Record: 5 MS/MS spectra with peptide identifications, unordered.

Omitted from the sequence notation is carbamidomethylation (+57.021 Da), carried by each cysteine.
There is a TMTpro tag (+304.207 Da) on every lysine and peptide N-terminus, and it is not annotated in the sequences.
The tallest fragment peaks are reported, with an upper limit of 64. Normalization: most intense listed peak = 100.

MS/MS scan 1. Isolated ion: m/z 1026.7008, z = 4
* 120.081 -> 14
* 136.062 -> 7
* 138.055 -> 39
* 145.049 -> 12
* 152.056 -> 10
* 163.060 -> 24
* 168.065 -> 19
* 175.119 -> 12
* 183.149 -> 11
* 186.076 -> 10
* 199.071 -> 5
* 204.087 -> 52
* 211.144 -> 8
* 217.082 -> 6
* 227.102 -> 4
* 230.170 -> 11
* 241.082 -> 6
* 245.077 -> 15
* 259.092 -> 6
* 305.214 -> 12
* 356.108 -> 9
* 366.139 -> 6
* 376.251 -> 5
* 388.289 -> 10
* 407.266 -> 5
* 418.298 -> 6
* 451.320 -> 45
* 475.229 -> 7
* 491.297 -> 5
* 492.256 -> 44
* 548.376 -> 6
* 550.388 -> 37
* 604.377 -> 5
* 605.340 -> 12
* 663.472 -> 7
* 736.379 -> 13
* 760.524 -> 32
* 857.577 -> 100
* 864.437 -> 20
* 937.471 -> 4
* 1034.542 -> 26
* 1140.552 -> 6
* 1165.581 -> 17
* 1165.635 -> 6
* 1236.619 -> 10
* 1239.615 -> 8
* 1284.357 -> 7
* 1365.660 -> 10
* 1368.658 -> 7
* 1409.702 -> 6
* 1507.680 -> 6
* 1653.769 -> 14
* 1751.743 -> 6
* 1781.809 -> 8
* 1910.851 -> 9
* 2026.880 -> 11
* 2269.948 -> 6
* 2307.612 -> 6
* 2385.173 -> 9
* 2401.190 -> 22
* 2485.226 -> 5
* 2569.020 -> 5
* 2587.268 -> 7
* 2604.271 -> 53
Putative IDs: {"AMN(+1702.58)TSQVEAMGIQMLPGYR": "90%"}
Elemental formula: C160[13C]7H276N28[15N]2O81S3
Precursor mass error: +0.1 ppm
Taxon: Mus musculus
Order not shown by the fragments: M2-Q6, G11-I12, P16-Y18
Labelled peaks:
* 120.081 -> 14 = ?
* 136.062 -> 7 = ?
* 138.055 -> 39 = HexNAc fragment
* 145.049 -> 12 = ?
* 152.056 -> 10 = ?
* 163.060 -> 24 = ?
* 168.065 -> 19 = HexNAc-2H2O
* 175.119 -> 12 = y1
* 183.149 -> 11 = internal LP-CO
* 186.076 -> 10 = HexNAc-H2O
* 199.071 -> 5 = ?
* 204.087 -> 52 = HexNAc
* 211.144 -> 8 = internal LP
* 217.082 -> 6 = ?
* 227.102 -> 4 = ?
* 230.170 -> 11 = ?
* 241.082 -> 6 = ?
* 245.077 -> 15 = ?
* 259.092 -> 6 = ?
* 305.214 -> 12 = tag ion
* 356.108 -> 9 = ?
* 366.139 -> 6 = HexHexNAc
* 376.251 -> 5 = b1
* 388.289 -> 10 = ?
* 407.266 -> 5 = ?
* 418.298 -> 6 = ?
* 451.320 -> 45 = ?
* 475.229 -> 7 = y4-NH3
* 491.297 -> 5 = ?
* 492.256 -> 44 = y4
* 548.376 -> 6 = ?
* 550.388 -> 37 = ?
* 604.377 -> 5 = ?
* 605.340 -> 12 = y5
* 663.472 -> 7 = ?
* 736.379 -> 13 = y6
* 760.524 -> 32 = ?
* 857.577 -> 100 = ?
* 864.437 -> 20 = y7
* 937.471 -> 4 = b6
* 1034.542 -> 26 = y9
* 1140.552 -> 6 = ?
* 1165.581 -> 17 = b8
* 1165.635 -> 6 = ?
* 1236.619 -> 10 = b9
* 1239.615 -> 8 = ?
* 1284.357 -> 7 = ?
* 1365.660 -> 10 = y12
* 1368.658 -> 7 = ?
* 1409.702 -> 6 = ?
* 1507.680 -> 6 = ?
* 1653.769 -> 14 = ?
* 1751.743 -> 6 = ?
* 1781.809 -> 8 = ?
* 1910.851 -> 9 = ?
* 2026.880 -> 11 = ?
* 2269.948 -> 6 = ?
* 2307.612 -> 6 = ?
* 2385.173 -> 9 = ?
* 2401.190 -> 22 = Y0
* 2485.226 -> 5 = ?
* 2569.020 -> 5 = ?
* 2587.268 -> 7 = ?
* 2604.271 -> 53 = Y1

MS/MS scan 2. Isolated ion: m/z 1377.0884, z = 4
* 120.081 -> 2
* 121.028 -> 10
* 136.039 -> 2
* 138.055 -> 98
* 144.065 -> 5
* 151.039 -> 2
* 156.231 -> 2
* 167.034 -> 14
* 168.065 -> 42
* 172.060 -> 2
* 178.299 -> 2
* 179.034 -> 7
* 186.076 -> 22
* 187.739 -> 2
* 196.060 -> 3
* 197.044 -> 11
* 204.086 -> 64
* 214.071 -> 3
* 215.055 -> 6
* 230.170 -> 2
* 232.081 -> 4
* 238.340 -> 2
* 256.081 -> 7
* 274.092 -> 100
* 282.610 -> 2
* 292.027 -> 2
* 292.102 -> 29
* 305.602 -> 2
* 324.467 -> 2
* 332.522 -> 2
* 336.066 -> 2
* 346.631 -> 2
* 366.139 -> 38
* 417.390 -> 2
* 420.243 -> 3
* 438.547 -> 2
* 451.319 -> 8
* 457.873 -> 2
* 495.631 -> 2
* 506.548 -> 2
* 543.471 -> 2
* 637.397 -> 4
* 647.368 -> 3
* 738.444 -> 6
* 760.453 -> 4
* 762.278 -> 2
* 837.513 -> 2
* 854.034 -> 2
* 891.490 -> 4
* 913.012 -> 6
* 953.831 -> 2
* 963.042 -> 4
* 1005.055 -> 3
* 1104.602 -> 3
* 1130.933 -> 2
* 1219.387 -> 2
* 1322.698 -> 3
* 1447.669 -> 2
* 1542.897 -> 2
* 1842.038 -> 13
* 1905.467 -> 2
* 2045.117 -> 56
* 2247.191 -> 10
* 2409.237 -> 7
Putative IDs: {"DLNLMNVTWK with an N-glycan of about 3663 Da, composition not settled": "90%"}
Labelled peaks:
* 120.081 -> 2 = ?
* 121.028 -> 10 = ?
* 136.039 -> 2 = ?
* 138.055 -> 98 = HexNAc fragment
* 144.065 -> 5 = HexNAc fragment
* 151.039 -> 2 = ?
* 156.231 -> 2 = ?
* 167.034 -> 14 = ?
* 168.065 -> 42 = HexNAc-2H2O
* 172.060 -> 2 = ?
* 178.299 -> 2 = ?
* 179.034 -> 7 = ?
* 186.076 -> 22 = HexNAc-H2O
* 187.739 -> 2 = ?
* 196.060 -> 3 = ?
* 197.044 -> 11 = ?
* 204.086 -> 64 = HexNAc
* 214.071 -> 3 = ?
* 215.055 -> 6 = ?
* 230.170 -> 2 = ?
* 232.081 -> 4 = ?
* 238.340 -> 2 = ?
* 256.081 -> 7 = ?
* 274.092 -> 100 = NeuAc-H2O
* 282.610 -> 2 = ?
* 292.027 -> 2 = ?
* 292.102 -> 29 = NeuAc
* 305.602 -> 2 = ?
* 324.467 -> 2 = ?
* 332.522 -> 2 = ?
* 336.066 -> 2 = ?
* 346.631 -> 2 = ?
* 366.139 -> 38 = HexHexNAc
* 417.390 -> 2 = ?
* 420.243 -> 3 = b1
* 438.547 -> 2 = ?
* 451.319 -> 8 = y1
* 457.873 -> 2 = ?
* 495.631 -> 2 = ?
* 506.548 -> 2 = ?
* 543.471 -> 2 = ?
* 637.397 -> 4 = y2
* 647.368 -> 3 = b3
* 738.444 -> 6 = y3
* 760.453 -> 4 = b4
* 762.278 -> 2 = ?
* 837.513 -> 2 = y4
* 854.034 -> 2 = ?
* 891.490 -> 4 = b5
* 913.012 -> 6 = ?
* 953.831 -> 2 = ?
* 963.042 -> 4 = ?
* 1005.055 -> 3 = ?
* 1104.602 -> 3 = b7
* 1130.933 -> 2 = ?
* 1219.387 -> 2 = ?
* 1322.698 -> 3 = ?
* 1447.669 -> 2 = ?
* 1542.897 -> 2 = ?
* 1842.038 -> 13 = Y0
* 1905.467 -> 2 = ?
* 2045.117 -> 56 = Y1
* 2247.191 -> 10 = ?
* 2409.237 -> 7 = ?

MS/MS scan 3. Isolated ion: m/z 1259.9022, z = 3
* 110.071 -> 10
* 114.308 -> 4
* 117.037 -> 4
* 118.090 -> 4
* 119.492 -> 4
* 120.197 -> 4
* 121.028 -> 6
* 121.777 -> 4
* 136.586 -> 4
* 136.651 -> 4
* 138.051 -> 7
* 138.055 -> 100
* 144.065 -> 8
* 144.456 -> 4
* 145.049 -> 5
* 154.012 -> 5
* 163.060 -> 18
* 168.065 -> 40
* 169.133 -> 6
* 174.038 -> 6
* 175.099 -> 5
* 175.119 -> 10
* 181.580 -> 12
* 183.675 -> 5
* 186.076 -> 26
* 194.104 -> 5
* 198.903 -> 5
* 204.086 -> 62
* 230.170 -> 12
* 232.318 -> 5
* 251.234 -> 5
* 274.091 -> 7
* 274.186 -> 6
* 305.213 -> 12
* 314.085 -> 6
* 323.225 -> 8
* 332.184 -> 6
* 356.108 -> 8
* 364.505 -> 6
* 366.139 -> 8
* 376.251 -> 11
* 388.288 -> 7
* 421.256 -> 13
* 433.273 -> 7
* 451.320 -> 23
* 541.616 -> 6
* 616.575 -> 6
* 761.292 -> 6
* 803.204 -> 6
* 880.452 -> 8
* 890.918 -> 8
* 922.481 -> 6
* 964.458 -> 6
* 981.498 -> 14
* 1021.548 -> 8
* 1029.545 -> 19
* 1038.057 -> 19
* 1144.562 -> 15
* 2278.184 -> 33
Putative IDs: {"ALN(+1702.58)GSALYTGSSLDFVR": "90%"}
Elemental formula: C150[13C]7H254N24[15N]2O79
Precursor mass error: +0.4 ppm
Taxon: Mus musculus
Order not shown by the fragments: L2-L7, G10-D14
Labelled peaks:
* 110.071 -> 10 = ?
* 114.308 -> 4 = ?
* 117.037 -> 4 = ?
* 118.090 -> 4 = ?
* 119.492 -> 4 = ?
* 120.197 -> 4 = ?
* 121.028 -> 6 = ?
* 121.777 -> 4 = ?
* 136.586 -> 4 = ?
* 136.651 -> 4 = ?
* 138.051 -> 7 = ?
* 138.055 -> 100 = HexNAc fragment
* 144.065 -> 8 = HexNAc fragment
* 144.456 -> 4 = ?
* 145.049 -> 5 = ?
* 154.012 -> 5 = ?
* 163.060 -> 18 = ?
* 168.065 -> 40 = HexNAc-2H2O
* 169.133 -> 6 = ?
* 174.038 -> 6 = ?
* 175.099 -> 5 = ?
* 175.119 -> 10 = y1
* 181.580 -> 12 = ?
* 183.675 -> 5 = ?
* 186.076 -> 26 = HexNAc-H2O
* 194.104 -> 5 = ?
* 198.903 -> 5 = ?
* 204.086 -> 62 = HexNAc
* 230.170 -> 12 = ?
* 232.318 -> 5 = ?
* 251.234 -> 5 = ?
* 274.091 -> 7 = ?
* 274.186 -> 6 = y2
* 305.213 -> 12 = tag ion
* 314.085 -> 6 = ?
* 323.225 -> 8 = ?
* 332.184 -> 6 = ?
* 356.108 -> 8 = ?
* 364.505 -> 6 = ?
* 366.139 -> 8 = HexHexNAc
* 376.251 -> 11 = b1
* 388.288 -> 7 = ?
* 421.256 -> 13 = y3
* 433.273 -> 7 = ?
* 451.320 -> 23 = ?
* 541.616 -> 6 = ?
* 616.575 -> 6 = ?
* 761.292 -> 6 = ?
* 803.204 -> 6 = ?
* 880.452 -> 8 = y8
* 890.918 -> 8 = ?
* 922.481 -> 6 = ?
* 964.458 -> 6 = ?
* 981.498 -> 14 = y9
* 1021.548 -> 8 = ?
* 1029.545 -> 19 = ?
* 1038.057 -> 19 = Y0^2
* 1144.562 -> 15 = y10
* 2278.184 -> 33 = Y1

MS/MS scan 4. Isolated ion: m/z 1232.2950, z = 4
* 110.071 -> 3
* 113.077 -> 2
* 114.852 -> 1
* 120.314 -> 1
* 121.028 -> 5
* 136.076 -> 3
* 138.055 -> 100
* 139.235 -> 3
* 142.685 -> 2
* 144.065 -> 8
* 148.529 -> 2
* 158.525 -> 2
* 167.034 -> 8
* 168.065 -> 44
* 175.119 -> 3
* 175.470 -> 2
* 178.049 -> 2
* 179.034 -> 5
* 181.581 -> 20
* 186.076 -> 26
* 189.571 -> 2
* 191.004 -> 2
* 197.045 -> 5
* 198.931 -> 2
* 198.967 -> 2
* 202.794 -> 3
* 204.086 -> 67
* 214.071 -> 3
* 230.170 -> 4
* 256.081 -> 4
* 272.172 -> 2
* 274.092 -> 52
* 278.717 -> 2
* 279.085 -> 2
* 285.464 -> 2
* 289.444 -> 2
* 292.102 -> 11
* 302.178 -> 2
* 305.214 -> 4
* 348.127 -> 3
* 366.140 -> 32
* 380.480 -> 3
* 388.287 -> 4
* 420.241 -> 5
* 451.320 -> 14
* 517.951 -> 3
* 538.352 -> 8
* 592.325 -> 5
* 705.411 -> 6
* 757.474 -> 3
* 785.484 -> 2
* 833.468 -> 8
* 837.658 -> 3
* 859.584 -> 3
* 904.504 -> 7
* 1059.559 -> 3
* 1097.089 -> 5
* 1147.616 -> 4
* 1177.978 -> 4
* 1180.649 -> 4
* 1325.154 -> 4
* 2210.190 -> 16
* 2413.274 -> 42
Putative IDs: {"DATIQAYLSSGNFSK carrying about 2716 Da of N-glycan of unsettled composition": "90%"}
Labelled peaks:
* 110.071 -> 3 = ?
* 113.077 -> 2 = ?
* 114.852 -> 1 = ?
* 120.314 -> 1 = ?
* 121.028 -> 5 = ?
* 136.076 -> 3 = imm. Y
* 138.055 -> 100 = HexNAc fragment
* 139.235 -> 3 = ?
* 142.685 -> 2 = ?
* 144.065 -> 8 = HexNAc fragment
* 148.529 -> 2 = ?
* 158.525 -> 2 = ?
* 167.034 -> 8 = ?
* 168.065 -> 44 = HexNAc-2H2O
* 175.119 -> 3 = ?
* 175.470 -> 2 = ?
* 178.049 -> 2 = ?
* 179.034 -> 5 = ?
* 181.581 -> 20 = ?
* 186.076 -> 26 = HexNAc-H2O
* 189.571 -> 2 = ?
* 191.004 -> 2 = ?
* 197.045 -> 5 = ?
* 198.931 -> 2 = ?
* 198.967 -> 2 = ?
* 202.794 -> 3 = ?
* 204.086 -> 67 = HexNAc
* 214.071 -> 3 = ?
* 230.170 -> 4 = ?
* 256.081 -> 4 = ?
* 272.172 -> 2 = ?
* 274.092 -> 52 = NeuAc-H2O
* 278.717 -> 2 = ?
* 279.085 -> 2 = ?
* 285.464 -> 2 = ?
* 289.444 -> 2 = ?
* 292.102 -> 11 = NeuAc
* 302.178 -> 2 = ?
* 305.214 -> 4 = tag ion
* 348.127 -> 3 = ?
* 366.140 -> 32 = HexHexNAc
* 380.480 -> 3 = ?
* 388.287 -> 4 = ?
* 420.241 -> 5 = b1
* 451.320 -> 14 = y1
* 517.951 -> 3 = ?
* 538.352 -> 8 = y2
* 592.325 -> 5 = b3
* 705.411 -> 6 = b4
* 757.474 -> 3 = ?
* 785.484 -> 2 = ?
* 833.468 -> 8 = b5
* 837.658 -> 3 = ?
* 859.584 -> 3 = ?
* 904.504 -> 7 = b6
* 1059.559 -> 3 = ?
* 1097.089 -> 5 = ?
* 1147.616 -> 4 = ?
* 1177.978 -> 4 = ?
* 1180.649 -> 4 = b8
* 1325.154 -> 4 = ?
* 2210.190 -> 16 = Y0
* 2413.274 -> 42 = Y1

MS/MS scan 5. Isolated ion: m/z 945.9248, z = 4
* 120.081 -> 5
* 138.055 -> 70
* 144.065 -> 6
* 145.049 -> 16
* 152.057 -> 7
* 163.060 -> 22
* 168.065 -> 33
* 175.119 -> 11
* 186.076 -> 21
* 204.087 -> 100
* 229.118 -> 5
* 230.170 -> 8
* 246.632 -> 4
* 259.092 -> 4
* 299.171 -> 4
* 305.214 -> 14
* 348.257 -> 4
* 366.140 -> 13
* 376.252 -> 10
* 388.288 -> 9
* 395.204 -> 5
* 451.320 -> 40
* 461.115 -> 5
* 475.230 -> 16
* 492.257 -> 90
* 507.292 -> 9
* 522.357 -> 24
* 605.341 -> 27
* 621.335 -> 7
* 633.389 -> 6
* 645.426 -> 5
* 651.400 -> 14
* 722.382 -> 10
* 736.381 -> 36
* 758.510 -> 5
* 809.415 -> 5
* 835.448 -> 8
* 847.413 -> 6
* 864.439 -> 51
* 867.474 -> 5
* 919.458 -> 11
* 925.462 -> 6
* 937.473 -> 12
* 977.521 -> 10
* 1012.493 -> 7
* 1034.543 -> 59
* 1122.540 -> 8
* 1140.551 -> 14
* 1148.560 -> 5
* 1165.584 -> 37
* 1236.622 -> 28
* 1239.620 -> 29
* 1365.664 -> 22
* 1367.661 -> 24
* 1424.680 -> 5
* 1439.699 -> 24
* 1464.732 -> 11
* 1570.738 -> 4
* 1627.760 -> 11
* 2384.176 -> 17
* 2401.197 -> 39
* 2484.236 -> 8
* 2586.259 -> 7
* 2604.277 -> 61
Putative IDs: {"AMN(+1378.48)TSQVEAMGIQMLPGYR picked at isotope +1": "90%"}
Elemental formula: C148[13C]7H256N28[15N]2O71S3
Taxon: Mus musculus
Order not shown by the fragments: G17-Y18
Labelled peaks:
* 120.081 -> 5 = ?
* 138.055 -> 70 = HexNAc fragment
* 144.065 -> 6 = HexNAc fragment
* 145.049 -> 16 = ?
* 152.057 -> 7 = ?
* 163.060 -> 22 = ?
* 168.065 -> 33 = HexNAc-2H2O
* 175.119 -> 11 = y1
* 186.076 -> 21 = HexNAc-H2O
* 204.087 -> 100 = HexNAc
* 229.118 -> 5 = internal VE
* 230.170 -> 8 = ?
* 246.632 -> 4 = y4^2
* 259.092 -> 4 = ?
* 299.171 -> 4 = internal GIQ
* 305.214 -> 14 = tag ion
* 348.257 -> 4 = a1
* 366.140 -> 13 = HexHexNAc
* 376.252 -> 10 = b1
* 388.288 -> 9 = ?
* 395.204 -> 5 = y3
* 451.320 -> 40 = ?
* 461.115 -> 5 = ?
* 475.230 -> 16 = y4-NH3
* 492.257 -> 90 = y4
* 507.292 -> 9 = b2
* 522.357 -> 24 = ?
* 605.341 -> 27 = y5
* 621.335 -> 7 = b3
* 633.389 -> 6 = ?
* 645.426 -> 5 = ?
* 651.400 -> 14 = ?
* 722.382 -> 10 = b4
* 736.381 -> 36 = y6
* 758.510 -> 5 = ?
* 809.415 -> 5 = b5
* 835.448 -> 8 = ?
* 847.413 -> 6 = y7-NH3
* 864.439 -> 51 = y7
* 867.474 -> 5 = ?
* 919.458 -> 11 = b6-H2O
* 925.462 -> 6 = ?
* 937.473 -> 12 = b6
* 977.521 -> 10 = y8
* 1012.493 -> 7 = ?
* 1034.543 -> 59 = y9
* 1122.540 -> 8 = ?
* 1140.551 -> 14 = ?
* 1148.560 -> 5 = b8-NH3
* 1165.584 -> 37 = b8
* 1236.622 -> 28 = b9
* 1239.620 -> 29 = ?
* 1365.664 -> 22 = y12
* 1367.661 -> 24 = b10
* 1424.680 -> 5 = b11
* 1439.699 -> 24 = ?
* 1464.732 -> 11 = y13
* 1570.738 -> 4 = ?
* 1627.760 -> 11 = ?
* 2384.176 -> 17 = ?
* 2401.197 -> 39 = Y0
* 2484.236 -> 8 = ?
* 2586.259 -> 7 = ?
* 2604.277 -> 61 = Y1

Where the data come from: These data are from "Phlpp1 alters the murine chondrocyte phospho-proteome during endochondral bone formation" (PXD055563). The sample derives from Mus musculus. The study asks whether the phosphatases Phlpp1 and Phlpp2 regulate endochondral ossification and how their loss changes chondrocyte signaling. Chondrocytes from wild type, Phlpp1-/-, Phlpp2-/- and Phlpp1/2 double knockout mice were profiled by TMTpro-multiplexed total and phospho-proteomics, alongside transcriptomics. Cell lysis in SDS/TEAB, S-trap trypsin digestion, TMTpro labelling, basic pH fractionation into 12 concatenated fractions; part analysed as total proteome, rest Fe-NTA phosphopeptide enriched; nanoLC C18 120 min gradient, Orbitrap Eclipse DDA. Protease used: trypsin.